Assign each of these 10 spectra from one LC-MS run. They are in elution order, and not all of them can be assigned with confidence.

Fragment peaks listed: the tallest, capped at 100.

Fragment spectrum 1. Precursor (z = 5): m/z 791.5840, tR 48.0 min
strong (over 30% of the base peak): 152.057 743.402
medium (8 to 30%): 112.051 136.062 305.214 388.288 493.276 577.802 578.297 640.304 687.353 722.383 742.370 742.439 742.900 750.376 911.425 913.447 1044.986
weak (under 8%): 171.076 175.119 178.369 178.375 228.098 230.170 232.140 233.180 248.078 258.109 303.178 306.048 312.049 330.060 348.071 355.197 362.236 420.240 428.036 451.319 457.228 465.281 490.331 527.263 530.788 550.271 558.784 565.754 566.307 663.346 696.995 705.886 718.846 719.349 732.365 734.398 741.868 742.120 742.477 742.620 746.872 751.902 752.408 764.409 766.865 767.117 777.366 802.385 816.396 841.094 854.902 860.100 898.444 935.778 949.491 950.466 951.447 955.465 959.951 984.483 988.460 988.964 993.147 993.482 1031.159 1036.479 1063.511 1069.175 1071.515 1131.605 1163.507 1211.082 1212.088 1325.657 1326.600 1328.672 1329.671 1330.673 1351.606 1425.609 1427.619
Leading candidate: (tmtpro)-GMP(ox)GSP(ox)GGP(ox)GNDGK(tmtpro)P(ox)GPP(ox)GSQGESGRP(ox)GPP(ox)GPSGPR
Posterior probability: 0.40
Runners-up: other (confidence 0.60)
Peak assignments: 1044.986 [y22(2+)], 493.276 [b2], 750.376 [b5], 305.214 [tag ion], 911.425 [y19(2+)], 640.304 [y20(3+)], 722.383 [a5], 362.236 [b1], 663.346 [b4], 959.951 [y20(2+)], 950.466 [y10], 175.119 [y1], 860.100 [y24(3+)], 993.482 [y28(3+) 13C], 465.281 [a2], 732.365 [b5-H2O], 228.098 [internal P(ox)GG], 1036.479 [y22-NH3(2+)], 988.964 [y21(2+) 13C], 854.902 [y18(2+)], 951.447 [y20-NH3(2+)], 696.995 [y22(3+)], 898.444 [y25(3+)], 719.349 [y15(2+) 13C], 993.147 [y28(3+)], 988.460 [y21(2+)], 955.465 [y27(3+)], 258.109 [internal P(ox)GS], 841.094 [y23(3+)], 718.846 [y15(2+)], 1031.159 [y30(3+)]

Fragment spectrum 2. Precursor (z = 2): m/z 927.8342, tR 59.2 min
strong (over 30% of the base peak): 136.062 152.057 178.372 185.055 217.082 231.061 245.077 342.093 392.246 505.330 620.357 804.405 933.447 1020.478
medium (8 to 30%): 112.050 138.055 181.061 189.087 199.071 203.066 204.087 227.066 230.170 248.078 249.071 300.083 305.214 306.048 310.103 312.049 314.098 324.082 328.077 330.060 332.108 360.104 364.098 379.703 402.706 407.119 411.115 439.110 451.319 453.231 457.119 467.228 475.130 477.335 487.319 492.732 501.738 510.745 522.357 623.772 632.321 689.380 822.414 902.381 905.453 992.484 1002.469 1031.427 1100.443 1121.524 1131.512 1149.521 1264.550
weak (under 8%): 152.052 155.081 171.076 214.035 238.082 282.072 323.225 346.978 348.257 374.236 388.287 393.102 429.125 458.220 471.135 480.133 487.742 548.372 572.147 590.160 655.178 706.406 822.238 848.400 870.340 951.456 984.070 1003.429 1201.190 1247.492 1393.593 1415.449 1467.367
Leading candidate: (tmtpro)-SLDS(ph)DESEDEDDD
Posterior probability: 0.99
Calculated monoisotopic mass: 1853.6536 Da
Explained intensity: 40%
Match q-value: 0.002
Protein match: 28 kDa heat- and acid-stable phosphoprotein (Pdap1, Q3UHX2)
Position in protein: 57-69
Peak assignments: 804.405 [b5-H3PO4], 933.447 [b6-H3PO4], 231.061 [y2-H2O], 505.330 [b2], 620.357 [b3], 392.246 [b1], 1020.478 [b7-H3PO4], 342.093 [internal DED-H2O], 360.104 [internal DED], 249.071 [y2], 1264.550 [b9-H3PO4], 305.214 [tag ion], 332.108 [internal DES], 1149.521 [b8-H3PO4], 1031.427 [b6], 902.381 [b5], 689.380 [b4-H3PO4], 475.130 [y4-H2O], 1100.443 [b7-H2O], 477.335 [a2], 487.319 [b2-H2O], 314.098 [internal DES-H2O], 364.098 [y3], 1003.429 [a6], 1247.492 [b8], 1393.593 [b10-H3PO4], 590.160 [y5-H2O]

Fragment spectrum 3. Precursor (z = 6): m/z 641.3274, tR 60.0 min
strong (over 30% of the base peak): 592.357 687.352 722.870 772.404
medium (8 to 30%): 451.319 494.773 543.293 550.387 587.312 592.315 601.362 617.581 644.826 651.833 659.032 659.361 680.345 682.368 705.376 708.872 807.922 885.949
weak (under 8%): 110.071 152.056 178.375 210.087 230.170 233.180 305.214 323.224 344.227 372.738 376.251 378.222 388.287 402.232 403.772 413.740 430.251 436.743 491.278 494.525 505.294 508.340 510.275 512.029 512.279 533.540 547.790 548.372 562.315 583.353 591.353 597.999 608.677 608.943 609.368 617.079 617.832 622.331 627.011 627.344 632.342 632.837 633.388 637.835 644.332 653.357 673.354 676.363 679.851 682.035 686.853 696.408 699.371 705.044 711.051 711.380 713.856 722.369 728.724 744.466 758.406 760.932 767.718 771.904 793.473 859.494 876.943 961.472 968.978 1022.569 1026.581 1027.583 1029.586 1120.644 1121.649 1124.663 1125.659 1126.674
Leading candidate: (tmtpro)-GEATAERPGEAAVAS(ph)SPSK(tmtpro)ANGQEN(deam)GHVK(tmtpro)
Posterior probability: 0.85
Runners-up: other (confidence 0.15)
Calculated monoisotopic mass: 3841.9418 Da
Explained intensity: 42%
Protein match: Myristoylated alanine-rich C-kinase substrate (Marcks, P26645)
Position in protein: 12-40
Peak assignments: 722.870 [b12(2+)], 687.352 [b11(2+)], 772.404 [b13(2+)], 451.319 [y1], 651.833 [b10(2+)], 807.922 [b14(2+)], 550.387 [y2], 587.312 [b9(2+)], 885.949 [b16-H3PO4(2+)], 494.773 [y6(2+)], 659.032 [y13(3+)], 372.738 [y4(2+)], 344.227 [y3(2+)], 305.214 [tag ion], 744.466 [y4], 430.251 [y5(2+)], 562.315 [b3], 491.278 [b2], 679.851 [y10(2+)], 859.494 [y5], 644.332 [y9(2+)], 510.275 [b7(2+)], 110.071 [imm. H]

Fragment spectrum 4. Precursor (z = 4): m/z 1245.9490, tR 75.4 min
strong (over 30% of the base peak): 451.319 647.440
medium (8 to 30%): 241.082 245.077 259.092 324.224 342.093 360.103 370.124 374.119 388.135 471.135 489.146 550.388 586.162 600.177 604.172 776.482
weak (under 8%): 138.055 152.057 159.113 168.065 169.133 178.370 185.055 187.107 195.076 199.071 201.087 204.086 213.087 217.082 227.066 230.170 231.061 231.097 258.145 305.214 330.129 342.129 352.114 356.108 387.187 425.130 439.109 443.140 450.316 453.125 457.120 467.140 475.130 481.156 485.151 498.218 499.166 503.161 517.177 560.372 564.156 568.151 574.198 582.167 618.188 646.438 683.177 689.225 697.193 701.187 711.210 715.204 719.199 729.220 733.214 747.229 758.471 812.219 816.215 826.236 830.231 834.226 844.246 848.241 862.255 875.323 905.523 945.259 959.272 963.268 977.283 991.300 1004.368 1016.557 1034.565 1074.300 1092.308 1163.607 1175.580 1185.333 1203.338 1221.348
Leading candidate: SVAEEEDDEEEDEDDEDEDDEEEDDEDDDEEEEEEEPVK(tmtpro)
Posterior probability: 0.90
Calculated monoisotopic mass: 4979.7735 Da
Explained intensity: 50%
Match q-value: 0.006
Protein match: Nucleolin (Ncl, P09405)
Position in protein: 238-276
Peak assignments: 647.440 [y3], 451.319 [y1], 360.103 [internal EDD], 324.224 [y3(2+)], 550.388 [y2], 776.482 [y4], 342.093 [internal EDD-H2O], 374.119 [internal EED], 370.124 [internal EEE-H2O], 388.135 [internal EEE], 489.146 [internal EEDD], 475.130 [internal DEDD], 905.523 [y5], 758.471 [y4-H2O], 356.108 [internal EED-H2O], 503.161 [internal EEED], 258.145 [b3], 875.323 [b8], 187.107 [b2], 1034.565 [y6], 330.129 [internal AEE], 159.113 [a2], 1163.607 [y7], 305.214 [tag ion], 1016.557 [y6-H2O], 517.177 [internal EEEE], 1004.368 [b9], 498.218 [b5-H2O], 387.187 [b4]

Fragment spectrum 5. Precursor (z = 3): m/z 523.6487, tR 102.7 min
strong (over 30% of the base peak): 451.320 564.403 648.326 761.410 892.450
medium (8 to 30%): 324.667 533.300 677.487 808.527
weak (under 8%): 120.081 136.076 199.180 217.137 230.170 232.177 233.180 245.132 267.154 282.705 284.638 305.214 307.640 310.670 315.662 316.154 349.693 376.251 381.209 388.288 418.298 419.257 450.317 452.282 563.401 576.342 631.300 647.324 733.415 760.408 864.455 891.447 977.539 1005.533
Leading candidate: (tmtpro)-NNDIMLIK(tmtpro)
Posterior probability: 0.75
Runners-up: (tmtpro)-NNDIMLLK(tmtpro) (confidence 0.20)
I/L variants: identical fragment masses.
Peak assignments for the first candidate: 648.326 [b3], 451.320 [y1], 761.410 [b4], 564.403 [y2], 892.450 [b5], 677.487 [y3], 533.300 [b2], 808.527 [y4], 217.137 [internal IM-CO], 419.257 [b1], 305.214 [tag ion], 1005.533 [b6], 733.415 [a4], 864.455 [a5], 245.132 [internal IM], 631.300 [b3-NH3], 282.705 [y2(2+)], 977.539 [a6]

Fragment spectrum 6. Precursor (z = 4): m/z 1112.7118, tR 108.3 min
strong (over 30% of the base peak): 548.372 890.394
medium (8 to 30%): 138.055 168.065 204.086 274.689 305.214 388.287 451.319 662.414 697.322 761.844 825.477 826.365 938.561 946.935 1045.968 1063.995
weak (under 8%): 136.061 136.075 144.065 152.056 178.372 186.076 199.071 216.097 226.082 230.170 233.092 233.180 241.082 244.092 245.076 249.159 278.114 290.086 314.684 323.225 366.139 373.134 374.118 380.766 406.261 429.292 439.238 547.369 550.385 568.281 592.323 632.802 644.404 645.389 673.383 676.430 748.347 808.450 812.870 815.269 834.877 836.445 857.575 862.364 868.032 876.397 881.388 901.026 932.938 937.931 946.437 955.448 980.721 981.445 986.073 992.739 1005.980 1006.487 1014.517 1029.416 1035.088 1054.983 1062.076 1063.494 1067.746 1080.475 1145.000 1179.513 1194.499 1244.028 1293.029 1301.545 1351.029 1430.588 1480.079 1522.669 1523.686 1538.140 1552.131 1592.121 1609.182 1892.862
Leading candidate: no reliable match

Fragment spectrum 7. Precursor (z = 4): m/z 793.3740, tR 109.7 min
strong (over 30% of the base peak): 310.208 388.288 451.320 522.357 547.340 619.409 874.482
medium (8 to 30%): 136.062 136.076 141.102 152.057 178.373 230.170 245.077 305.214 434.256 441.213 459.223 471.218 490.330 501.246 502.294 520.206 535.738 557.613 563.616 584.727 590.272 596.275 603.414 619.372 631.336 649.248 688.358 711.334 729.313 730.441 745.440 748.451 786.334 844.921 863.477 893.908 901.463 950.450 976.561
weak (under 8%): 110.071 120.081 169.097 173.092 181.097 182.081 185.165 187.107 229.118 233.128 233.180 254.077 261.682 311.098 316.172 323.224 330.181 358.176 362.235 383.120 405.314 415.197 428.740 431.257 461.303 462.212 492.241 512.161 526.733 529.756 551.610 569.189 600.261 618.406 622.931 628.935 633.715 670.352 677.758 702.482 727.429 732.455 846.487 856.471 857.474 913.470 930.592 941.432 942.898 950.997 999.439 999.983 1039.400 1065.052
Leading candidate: (tmtpro)-GS(ph)AEGS(ph)S(ph)DEEGK(tmtpro)LVIDEPAK(tmtpro)
Posterior probability: 0.98
Calculated monoisotopic mass: 3169.4692 Da
Explained intensity: 41%
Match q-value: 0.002
Protein match: Hepatoma-derived growth factor (Hdgf, P51859)
Position in protein: 127-146
Peak assignments: 619.409 [y3], 451.320 [y1], 310.208 [y3(2+)], 522.357 [y2], 729.313 [b4], 305.214 [tag ion], 786.334 [b5], 619.372 [internal EGK(tmtpro)], 863.477 [y5], 688.358 [b5-H3PO4], 631.336 [b4-H3PO4], 976.561 [y6], 502.294 [b3-H3PO4], 603.414 [internal GK(tmtpro)L], 730.441 [y4-H2O], 748.451 [y4], 702.482 [internal GK(tmtpro)LV], 431.257 [b2-H3PO4], 999.439 [b13-H3PO4(2+)], 362.235 [b1], 732.455 [internal EGK(tmtpro)L], 942.898 [b12-H3PO4(2+)], 261.682 [y2(2+)]

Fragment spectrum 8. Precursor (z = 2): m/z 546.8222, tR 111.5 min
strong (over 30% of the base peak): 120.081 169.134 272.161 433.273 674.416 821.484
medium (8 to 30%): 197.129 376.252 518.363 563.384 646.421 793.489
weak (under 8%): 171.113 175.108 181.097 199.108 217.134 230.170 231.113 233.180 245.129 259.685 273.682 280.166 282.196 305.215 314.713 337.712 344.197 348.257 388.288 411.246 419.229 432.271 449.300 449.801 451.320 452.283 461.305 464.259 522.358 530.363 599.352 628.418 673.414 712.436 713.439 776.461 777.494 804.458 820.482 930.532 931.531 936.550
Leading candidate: (tmtpro)-AGLQFPVG
Posterior probability: 0.98
Calculated monoisotopic mass: 1091.6300 Da
Explained intensity: 83%
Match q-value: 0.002
Peak assignments: 674.416 [b4], 272.161 [y3], 169.134 [internal PV-CO], 821.484 [b5], 433.273 [b2], 120.081 [imm. F], 197.129 [internal PV], 793.489 [a5], 646.421 [a4], 376.252 [b1], 518.363 [a3], 419.229 [y4], 305.215 [tag ion], 175.108 [y2], 245.129 [internal FP], 217.134 [internal FP-CO], 348.257 [a1], 804.458 [b5-NH3], 344.197 [internal FPV], 171.113 [internal GL]

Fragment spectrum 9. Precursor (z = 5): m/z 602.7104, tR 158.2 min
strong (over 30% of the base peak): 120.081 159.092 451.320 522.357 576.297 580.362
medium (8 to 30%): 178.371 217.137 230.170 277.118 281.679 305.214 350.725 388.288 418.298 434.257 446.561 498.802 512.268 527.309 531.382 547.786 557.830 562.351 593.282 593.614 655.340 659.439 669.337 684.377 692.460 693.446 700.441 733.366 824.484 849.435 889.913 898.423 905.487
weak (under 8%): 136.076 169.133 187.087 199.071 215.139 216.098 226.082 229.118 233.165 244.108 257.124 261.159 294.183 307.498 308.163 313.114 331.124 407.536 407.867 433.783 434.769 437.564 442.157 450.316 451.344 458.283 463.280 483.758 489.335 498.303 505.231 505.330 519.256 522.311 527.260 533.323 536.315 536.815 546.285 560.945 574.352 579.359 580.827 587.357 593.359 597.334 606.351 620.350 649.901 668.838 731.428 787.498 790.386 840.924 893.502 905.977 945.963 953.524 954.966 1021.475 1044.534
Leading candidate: (tmtpro)-RGS(ph)LPAGAGWQNTDLFEMIEK(tmtpro) selected as M+1
Posterior probability: 0.99
Calculated monoisotopic mass: 3007.5124 Da
Explained intensity: 63%
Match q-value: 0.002
Protein match: Isoform 3 of Rap1 GTPase-activating protein 1 (Rap1gap, A2ALS5-3)
Position in protein: 15-35
Peak assignments: 580.362 [y2], 451.320 [y1], 159.092 [imm. W], 576.297 [b9(2+)], 120.081 [imm. F], 547.786 [b8(2+)], 527.309 [b9-H3PO4(2+)], 898.423 [b14(2+)], 733.366 [b11(2+)], 669.337 [b10(2+)], 350.725 [b4-H3PO4(2+)], 693.446 [y3], 562.351 [y2-H2O], 277.118 [internal FE], 849.435 [b14-H3PO4(2+)], 281.679 [y2-H2O(2+)], 512.268 [b7(2+)], 305.214 [tag ion], 700.441 [b4-H3PO4], 889.913 [b14-NH3(2+)], 824.484 [y4], 684.377 [b11-H3PO4(2+)], 498.802 [b8-H3PO4(2+)], 483.758 [b6(2+)], 331.124 [internal NTD], 954.966 [b15(2+)], 216.098 [internal NT], 313.114 [internal NTD-H2O], 790.386 [b12(2+)], 244.108 [internal GW], 620.350 [b10-H3PO4(2+)], 233.165 [internal LF-CO], 257.124 [internal AGAG], 953.524 [y5], 434.769 [b6-H3PO4(2+)], 229.118 [internal DL], 587.357 [b3-H3PO4], 945.963 [b15-H2O(2+)], 463.280 [b7-H3PO4(2+)], 505.231 [internal DLFE], 294.183 [b3-H3PO4(2+)], 905.977 [b15-H3PO4(2+)], 261.159 [internal LF]

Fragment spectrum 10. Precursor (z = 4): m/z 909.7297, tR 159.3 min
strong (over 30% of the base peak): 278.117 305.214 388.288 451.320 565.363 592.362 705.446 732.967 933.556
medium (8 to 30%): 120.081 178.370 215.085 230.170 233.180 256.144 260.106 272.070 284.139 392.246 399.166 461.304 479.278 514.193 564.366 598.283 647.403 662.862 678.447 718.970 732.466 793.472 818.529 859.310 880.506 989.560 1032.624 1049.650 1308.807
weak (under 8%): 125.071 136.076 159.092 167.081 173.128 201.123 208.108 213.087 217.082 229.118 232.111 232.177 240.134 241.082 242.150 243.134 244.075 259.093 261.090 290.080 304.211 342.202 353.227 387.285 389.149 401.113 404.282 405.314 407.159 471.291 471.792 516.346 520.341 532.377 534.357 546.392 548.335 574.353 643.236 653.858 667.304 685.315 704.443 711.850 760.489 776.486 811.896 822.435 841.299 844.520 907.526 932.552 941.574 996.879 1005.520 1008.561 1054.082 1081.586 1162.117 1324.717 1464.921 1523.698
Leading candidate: (tmtpro)-SSILLDVK(tmtpro)PWDDETDMTK(tmtpro)LEEC(cam)V
Posterior probability: 0.99
Calculated monoisotopic mass: 3634.8932 Da
Explained intensity: 44%
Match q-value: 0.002
Peak assignments: 732.967 [b8(2+)], 305.214 [tag ion], 592.362 [b3], 705.446 [b4], 933.556 [b6], 278.117 [y2], 479.278 [b2], 260.106 [y2-H2O], 399.166 [internal PWD], 818.529 [b5], 647.403 [internal DVK(tmtpro)], 1032.624 [b7], 564.366 [a3], 989.560 [b12(2+)], 392.246 [b1], 514.193 [internal PWDD], 1162.117 [b15(2+)], 643.236 [internal PWDDE], 1081.586 [y6], 760.489 [internal LDVK(tmtpro)], 574.353 [b3-H2O], 1054.082 [b13(2+)], 407.159 [y3], 389.149 [y3-H2O], 776.486 [internal TK(tmtpro)LE], 159.092 [imm. W], 1464.921 [b8], 342.202 [internal LLD]

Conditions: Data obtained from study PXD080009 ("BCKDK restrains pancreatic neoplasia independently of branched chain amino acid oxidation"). The sample derives from Mus musculus. The digesting enzyme was trypsin. Tandem mass spectra were obtained on Orbitrap Fusion Lumos by means of HCD fragmentation.